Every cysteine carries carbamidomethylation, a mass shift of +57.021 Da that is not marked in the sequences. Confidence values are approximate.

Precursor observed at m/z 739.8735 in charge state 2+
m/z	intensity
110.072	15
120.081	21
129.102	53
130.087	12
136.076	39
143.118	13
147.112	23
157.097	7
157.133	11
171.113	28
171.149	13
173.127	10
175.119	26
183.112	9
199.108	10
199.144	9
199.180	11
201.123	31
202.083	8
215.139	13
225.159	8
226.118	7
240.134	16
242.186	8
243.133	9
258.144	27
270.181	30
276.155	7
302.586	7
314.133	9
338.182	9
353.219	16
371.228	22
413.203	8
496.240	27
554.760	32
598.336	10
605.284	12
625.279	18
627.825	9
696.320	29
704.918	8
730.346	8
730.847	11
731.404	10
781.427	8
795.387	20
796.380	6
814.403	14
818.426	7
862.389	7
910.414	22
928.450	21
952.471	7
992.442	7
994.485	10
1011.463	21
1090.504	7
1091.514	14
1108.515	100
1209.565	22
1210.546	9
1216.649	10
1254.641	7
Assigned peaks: y1 = 147.112 | y2 = 276.155 | y4 = 496.240 | y5 = 625.279 | y6 = 696.320 | y7 = 795.387 | y8 = 910.414 | y9 = 1011.463 | y10 = 1108.515 | y10 2+ = 554.760 | y11 = 1209.565 | y11 2+ = 605.284 | b2 = 171.113 | b3 = 270.181 | b4 = 371.228 | y1-H2O = 129.102 | y1-NH3 = 130.087 | y2-H2O = 258.144 | y10-H2O = 1090.504 | b4-H2O = 353.219 | a2 = 143.118 | a3 = 242.186 | int. GV = 157.097 | int. VT-CO = 173.127 | int. VT-H2O = 183.112 | int. TP = 199.108 | int. VT = 201.123 | int. PTD = 314.133 | int. PTDV = 413.203 | immonium Y = 136.076
Top hit: LGVTPTDVAEGYEK - 99%
Modifications: none
Molecular formula: C65H103N15O24
Matched intensity: 65%
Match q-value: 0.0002
Source protein: T-complex protein 1 subunit theta (GEV33_013125, A0A8J6H7I4)
Protein positions: 121-134
Neutral mass: 1477.732 Da
Residues whose order the peaks leave open: L1-G2, G11-Y12

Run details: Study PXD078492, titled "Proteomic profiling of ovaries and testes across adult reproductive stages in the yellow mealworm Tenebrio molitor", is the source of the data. The sample comes from Tenebrio molitor. enzyme=trypsin. Instrument: Q Exactive HF; fragmentation: HCD.